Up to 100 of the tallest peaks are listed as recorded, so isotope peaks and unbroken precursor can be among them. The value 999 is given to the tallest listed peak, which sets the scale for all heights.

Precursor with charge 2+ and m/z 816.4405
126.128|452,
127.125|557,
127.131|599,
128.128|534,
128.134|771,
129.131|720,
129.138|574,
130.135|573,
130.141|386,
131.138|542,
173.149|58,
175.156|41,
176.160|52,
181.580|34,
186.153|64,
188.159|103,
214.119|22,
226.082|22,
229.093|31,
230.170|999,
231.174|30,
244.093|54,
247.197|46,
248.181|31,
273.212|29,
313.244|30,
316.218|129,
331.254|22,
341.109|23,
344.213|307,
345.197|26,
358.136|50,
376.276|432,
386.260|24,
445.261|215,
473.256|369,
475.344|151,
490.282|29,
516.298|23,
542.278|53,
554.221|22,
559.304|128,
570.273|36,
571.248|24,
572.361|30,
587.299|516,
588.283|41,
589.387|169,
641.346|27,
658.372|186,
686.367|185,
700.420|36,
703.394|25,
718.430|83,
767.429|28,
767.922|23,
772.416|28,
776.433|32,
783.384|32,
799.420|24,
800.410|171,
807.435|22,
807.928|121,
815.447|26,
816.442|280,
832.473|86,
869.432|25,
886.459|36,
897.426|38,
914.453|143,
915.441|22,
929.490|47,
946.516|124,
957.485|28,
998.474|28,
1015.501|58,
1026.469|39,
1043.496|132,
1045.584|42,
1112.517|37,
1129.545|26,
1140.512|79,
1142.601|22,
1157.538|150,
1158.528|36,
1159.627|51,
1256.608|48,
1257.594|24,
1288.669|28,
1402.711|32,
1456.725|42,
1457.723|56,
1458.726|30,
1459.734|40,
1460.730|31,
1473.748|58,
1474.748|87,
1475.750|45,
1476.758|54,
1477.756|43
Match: (+229.16)-NENVNNENVK(+229.16)
Estimated confidence: near certain
Runners-up: none
PTMs: a TMT 6/10/11-plex tag on the N-terminus and a TMT 6/10/11-plex tag on K10; Chemical formula: C62[13C]8H116N18[15N]2O24; Calculated mass: 1630.8680 Da; Explained intensity: 87%; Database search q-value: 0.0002; Species: Plasmodium falciparum; Residues whose order the peaks leave open: none
Annotated peaks: 376.28: y1; 475.34: y2; 589.39: y3; 718.43: y4; 832.47: y5; 946.52: y6; 1045.58: y7; 1159.63: y8; 1288.67: y9; 344.21: b1; 473.26: b2; 587.30: b3; 686.37: b4; 800.41: b5; 914.45: b6; 1043.50: b7; 1157.54: b8; 1256.61: b9; 572.36: y3-NH3; 700.42: y4-H2O; 929.49: y6-NH3; 1142.60: y8-NH3; 570.27: b3-NH3; 783.38: b5-NH3; 897.43: b6-NH3; 1026.47: b7-NH3; 1140.51: b8-NH3; 316.22: a1; 445.26: a2; 559.30: a3; 658.37: a4; 772.42: a5; 886.46: a6; 1015.50: a7; 1129.55: a8; 807.44: p-H2O++; 807.93: p-NH3++; 816.44: p++; 214.12: int NV; 226.08: int EN-H2O; 229.09: int NN; 244.09: int EN; 358.14: int NNE; 230.17: whole tag; 126.13: tag reporter; 127.13: tag reporter; 127.13: tag reporter; 128.13: tag reporter; 128.13: tag reporter; 129.13: tag reporter; 129.14: tag reporter; 130.14: tag reporter; 130.14: tag reporter; 131.14: tag reporter; 231.17: whole tag 13C

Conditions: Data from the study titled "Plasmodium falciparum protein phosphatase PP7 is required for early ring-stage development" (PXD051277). Organism: Plasmodium falciparum 3D7. Conditions of this sample: strain: 3D7 DiCre PP7-HA:loxP; material: schizonts (saponin-lysed parasite pellet); medium: RPMI 1640 with Albumax II in human erythrocytes; extract: SMOAC phosphopeptide enrichment, basic reversed-phase fractionation; tmt channels: vehicle (DMSO) vs rapamycin-induced PP7 disruption, 5 each; fraction: fraction 4. Digest: trypsin. The spectra come from Orbitrap Eclipse, and fragmentation was by HCD.